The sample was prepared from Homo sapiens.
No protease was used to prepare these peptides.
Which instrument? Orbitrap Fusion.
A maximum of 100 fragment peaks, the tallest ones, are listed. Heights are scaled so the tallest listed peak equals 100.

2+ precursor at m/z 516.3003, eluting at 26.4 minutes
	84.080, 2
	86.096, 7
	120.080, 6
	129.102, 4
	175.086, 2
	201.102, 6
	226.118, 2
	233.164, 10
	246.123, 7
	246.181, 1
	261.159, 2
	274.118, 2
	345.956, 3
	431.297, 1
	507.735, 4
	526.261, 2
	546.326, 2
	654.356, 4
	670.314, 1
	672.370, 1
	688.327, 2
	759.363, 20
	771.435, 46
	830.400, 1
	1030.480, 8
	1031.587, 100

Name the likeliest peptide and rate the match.
FIPQDGKKV (very strong)

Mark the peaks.
imm K-NH3 at 84.080; imm L/I at 86.096; imm F at 120.080; a(2) at 233.164; y(2) at 246.181; b(2) at 261.159; y(4) at 431.297; internal-PQDGK at 526.261; y(5) at 546.326; internal-PQDGKK at 654.356; y(7) at 771.435; p at 1031.587

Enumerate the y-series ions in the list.
y2, y4, y5 and y7.

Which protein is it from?
Cysteine--tRNA ligase, cytoplasmic (CARS1, P49589), residues 42 to 50.

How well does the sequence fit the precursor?
The calculated m/z comes out at 516.2978, for an error of +4.8 ppm.

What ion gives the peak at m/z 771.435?
m/z 771.435 is labelled y(7), which refers to the last 7 residues (PQDGKKV), charge 1+.